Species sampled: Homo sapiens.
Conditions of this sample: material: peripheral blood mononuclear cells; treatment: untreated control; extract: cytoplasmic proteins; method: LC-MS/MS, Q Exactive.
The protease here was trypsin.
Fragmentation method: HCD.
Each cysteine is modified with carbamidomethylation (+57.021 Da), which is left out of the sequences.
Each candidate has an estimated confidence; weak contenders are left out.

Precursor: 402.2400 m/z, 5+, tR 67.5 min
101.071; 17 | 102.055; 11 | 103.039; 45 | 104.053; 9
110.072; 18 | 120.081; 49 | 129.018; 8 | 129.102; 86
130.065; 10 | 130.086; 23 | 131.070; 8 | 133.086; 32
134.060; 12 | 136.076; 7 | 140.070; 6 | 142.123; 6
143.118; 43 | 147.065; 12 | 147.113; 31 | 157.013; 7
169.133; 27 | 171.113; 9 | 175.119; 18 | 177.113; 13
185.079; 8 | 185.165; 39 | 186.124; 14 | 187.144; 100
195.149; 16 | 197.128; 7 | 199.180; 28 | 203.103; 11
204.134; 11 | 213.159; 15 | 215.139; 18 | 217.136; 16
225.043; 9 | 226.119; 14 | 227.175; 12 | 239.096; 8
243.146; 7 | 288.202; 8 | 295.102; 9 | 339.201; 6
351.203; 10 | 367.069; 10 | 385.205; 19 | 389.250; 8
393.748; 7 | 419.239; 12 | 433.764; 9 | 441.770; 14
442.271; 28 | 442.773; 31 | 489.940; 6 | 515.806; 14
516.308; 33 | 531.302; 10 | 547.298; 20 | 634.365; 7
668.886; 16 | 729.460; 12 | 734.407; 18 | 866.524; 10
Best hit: TLVLLMGKEGVHGGLINKK (prob. 0.90)
Precursor error: -3.7 ppm
Observed mass: 2006.164 Da
Residues the ladder does not order: T1-L2, V3-L5, G7-V11, G13-I16, N17-K18
Fragment annotation:
147.113	y1
389.250	y3
729.460	y7
866.524	y8
433.764	y8^2
668.886	y13^2
734.407	y14^2
489.940	y14^3
215.139	b2
129.102	y1-H2O
130.086	y1-NH3
197.128	b2-H2O
187.144	a2
102.055	E immonium
104.053	M immonium
110.072	H immonium